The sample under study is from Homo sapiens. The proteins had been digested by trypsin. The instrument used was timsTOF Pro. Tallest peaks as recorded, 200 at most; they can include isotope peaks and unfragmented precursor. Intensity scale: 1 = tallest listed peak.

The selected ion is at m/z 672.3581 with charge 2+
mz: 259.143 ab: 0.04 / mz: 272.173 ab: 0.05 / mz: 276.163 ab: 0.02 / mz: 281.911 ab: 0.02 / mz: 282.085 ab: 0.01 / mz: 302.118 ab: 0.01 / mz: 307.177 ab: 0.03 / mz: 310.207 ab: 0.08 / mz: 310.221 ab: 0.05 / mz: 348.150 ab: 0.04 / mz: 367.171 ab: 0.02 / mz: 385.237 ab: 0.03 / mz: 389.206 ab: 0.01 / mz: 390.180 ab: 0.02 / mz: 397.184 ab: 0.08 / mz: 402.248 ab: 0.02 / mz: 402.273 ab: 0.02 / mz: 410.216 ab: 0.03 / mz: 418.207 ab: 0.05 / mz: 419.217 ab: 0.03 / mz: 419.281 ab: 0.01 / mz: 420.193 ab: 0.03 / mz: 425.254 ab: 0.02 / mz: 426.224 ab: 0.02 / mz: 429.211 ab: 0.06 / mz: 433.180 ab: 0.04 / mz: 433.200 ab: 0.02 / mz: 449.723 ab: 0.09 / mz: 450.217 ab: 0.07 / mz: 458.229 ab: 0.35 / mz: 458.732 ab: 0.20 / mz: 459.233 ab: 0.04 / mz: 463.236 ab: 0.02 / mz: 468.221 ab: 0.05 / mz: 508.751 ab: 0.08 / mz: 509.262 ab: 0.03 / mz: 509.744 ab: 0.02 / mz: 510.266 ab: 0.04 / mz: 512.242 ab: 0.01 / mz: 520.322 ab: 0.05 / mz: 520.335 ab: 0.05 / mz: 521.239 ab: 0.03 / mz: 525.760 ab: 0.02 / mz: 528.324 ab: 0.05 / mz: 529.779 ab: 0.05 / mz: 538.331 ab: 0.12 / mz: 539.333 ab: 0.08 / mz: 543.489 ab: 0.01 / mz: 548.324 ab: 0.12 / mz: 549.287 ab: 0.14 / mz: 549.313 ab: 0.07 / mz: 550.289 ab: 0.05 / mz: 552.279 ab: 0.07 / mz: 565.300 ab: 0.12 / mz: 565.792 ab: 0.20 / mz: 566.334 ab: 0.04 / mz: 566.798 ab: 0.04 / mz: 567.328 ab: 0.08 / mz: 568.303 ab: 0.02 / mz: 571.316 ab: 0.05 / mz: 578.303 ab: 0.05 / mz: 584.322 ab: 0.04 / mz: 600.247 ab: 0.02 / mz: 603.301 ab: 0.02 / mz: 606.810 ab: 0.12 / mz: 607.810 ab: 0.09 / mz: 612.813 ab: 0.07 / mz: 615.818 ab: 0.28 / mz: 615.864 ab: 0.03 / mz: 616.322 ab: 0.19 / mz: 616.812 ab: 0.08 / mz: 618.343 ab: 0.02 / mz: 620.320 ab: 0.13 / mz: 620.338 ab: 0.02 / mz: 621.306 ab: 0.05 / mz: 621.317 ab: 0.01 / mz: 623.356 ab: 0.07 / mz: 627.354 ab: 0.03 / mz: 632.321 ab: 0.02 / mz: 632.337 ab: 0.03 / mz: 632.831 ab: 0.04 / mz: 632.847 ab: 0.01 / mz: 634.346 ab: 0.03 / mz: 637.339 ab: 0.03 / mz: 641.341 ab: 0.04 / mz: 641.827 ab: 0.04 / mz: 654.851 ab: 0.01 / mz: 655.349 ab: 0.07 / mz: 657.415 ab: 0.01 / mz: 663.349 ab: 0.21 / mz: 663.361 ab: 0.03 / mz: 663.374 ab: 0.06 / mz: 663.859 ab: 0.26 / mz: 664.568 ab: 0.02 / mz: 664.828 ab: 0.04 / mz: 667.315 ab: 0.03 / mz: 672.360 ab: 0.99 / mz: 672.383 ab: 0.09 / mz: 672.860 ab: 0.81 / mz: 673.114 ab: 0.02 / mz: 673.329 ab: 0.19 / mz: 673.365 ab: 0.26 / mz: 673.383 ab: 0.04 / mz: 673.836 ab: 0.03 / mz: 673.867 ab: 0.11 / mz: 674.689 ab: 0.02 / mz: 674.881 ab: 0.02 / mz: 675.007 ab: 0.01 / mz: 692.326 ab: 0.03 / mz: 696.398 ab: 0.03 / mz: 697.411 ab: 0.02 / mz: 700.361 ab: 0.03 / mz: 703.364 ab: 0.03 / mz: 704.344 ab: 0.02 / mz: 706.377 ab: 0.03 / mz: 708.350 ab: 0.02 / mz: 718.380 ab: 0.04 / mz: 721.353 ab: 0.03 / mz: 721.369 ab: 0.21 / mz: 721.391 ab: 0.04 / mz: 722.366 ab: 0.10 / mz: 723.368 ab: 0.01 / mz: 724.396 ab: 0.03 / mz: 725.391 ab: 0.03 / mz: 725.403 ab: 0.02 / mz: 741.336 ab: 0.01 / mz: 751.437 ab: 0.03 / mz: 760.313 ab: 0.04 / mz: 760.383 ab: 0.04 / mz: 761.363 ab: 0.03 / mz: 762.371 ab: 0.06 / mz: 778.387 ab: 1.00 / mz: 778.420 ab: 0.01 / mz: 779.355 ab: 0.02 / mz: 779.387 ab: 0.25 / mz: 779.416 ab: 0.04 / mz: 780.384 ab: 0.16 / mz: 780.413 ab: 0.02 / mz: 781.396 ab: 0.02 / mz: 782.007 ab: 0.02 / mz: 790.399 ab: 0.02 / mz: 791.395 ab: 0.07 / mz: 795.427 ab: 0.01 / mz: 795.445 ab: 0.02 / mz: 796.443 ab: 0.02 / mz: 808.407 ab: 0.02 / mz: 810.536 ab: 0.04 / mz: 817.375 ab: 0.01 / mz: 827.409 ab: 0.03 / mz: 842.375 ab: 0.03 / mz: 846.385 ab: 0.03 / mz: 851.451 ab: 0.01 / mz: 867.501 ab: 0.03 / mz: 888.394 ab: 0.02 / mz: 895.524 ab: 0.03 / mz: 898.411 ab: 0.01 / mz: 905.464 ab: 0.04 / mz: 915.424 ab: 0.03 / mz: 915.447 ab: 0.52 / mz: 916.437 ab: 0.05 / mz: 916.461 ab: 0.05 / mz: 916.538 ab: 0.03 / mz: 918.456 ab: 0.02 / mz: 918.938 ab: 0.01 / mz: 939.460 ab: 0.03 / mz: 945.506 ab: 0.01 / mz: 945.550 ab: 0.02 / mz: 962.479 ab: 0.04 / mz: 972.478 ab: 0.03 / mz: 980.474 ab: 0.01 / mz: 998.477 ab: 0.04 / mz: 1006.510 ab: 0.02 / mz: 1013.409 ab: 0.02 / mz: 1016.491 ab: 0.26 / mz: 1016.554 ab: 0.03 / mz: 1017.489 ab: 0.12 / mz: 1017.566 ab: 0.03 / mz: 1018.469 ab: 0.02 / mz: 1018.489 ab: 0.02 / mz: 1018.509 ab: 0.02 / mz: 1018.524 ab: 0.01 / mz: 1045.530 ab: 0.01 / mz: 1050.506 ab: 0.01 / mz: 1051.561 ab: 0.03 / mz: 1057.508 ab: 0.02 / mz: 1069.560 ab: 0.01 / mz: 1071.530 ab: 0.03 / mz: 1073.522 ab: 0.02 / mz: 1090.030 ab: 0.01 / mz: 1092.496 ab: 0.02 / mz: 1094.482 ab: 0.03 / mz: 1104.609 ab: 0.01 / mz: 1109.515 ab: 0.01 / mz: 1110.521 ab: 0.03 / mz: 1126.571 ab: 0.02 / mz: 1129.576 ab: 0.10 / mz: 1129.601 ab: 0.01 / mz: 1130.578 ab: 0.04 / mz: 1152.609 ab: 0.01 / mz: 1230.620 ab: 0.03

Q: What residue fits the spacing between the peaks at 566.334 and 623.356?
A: Gap: 57.022 | Match: glycine (G) | Residue mass: 57.021

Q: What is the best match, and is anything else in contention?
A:
1) LTLTHGTAVC(pam)TR, 0.99

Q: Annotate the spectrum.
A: 276.16 [y2+], 450.22 [y3+], 549.29 [y4+], 620.32 [y5+], 721.37 [y6+], 778.39 [y7+], 915.45 [y8+], 458.23 [y8++], 1016.49 [y9+], 508.75 [y9++], 1129.58 [y10+], 565.30 [y10++], 1230.62 [y11+], 615.82 [y11++], 566.33 [b5+], 623.36 [b6+], 724.40 [b7+], 795.45 [b8+], 259.14 [y2-NH3+], 433.18 [y3-NH3+], 603.30 [y5-NH3+], 703.36 [y6-H2O+], 704.34 [y6-NH3+], 760.38 [y7-H2O+], 761.36 [y7-NH3+], 898.41 [y8-NH3+], 449.72 [y8-NH3++], 998.48 [y9-H2O+], 606.81 [y11-H2O++], 310.21 [b3-H2O+], 548.32 [b5-H2O+], 706.38 [b7-H2O+], 663.35 [precursor-H2O++], 663.86 [precursor-NH3++], 672.36 [precursor++], 367.17 [int HGTA], 397.18 [int THGT], 458.73 [y8++ isotope], 459.23 [y8++ 2nd isotope], 550.29 [y4+ isotope], 616.32 [y11++ isotope], 672.86 [precursor++ isotope], 673.37 [precursor++ 2nd isotope], 673.87 [precursor++ 3rd isotope], 722.37 [y6+ isotope], 723.37 [y6+ 2nd isotope], 725.40 [b7+ isotope], 779.39 [y7+ isotope], 780.38 [y7+ 2nd isotope], 1017.49 [y9+ isotope], 1018.49 [y9+ 2nd isotope], 1130.58 [y10+ isotope]

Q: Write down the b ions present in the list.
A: b5, b6, b7 and b8.

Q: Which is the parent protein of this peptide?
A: Fatty acid-binding protein, heart (FABP3, P05413), residues 116 to 127.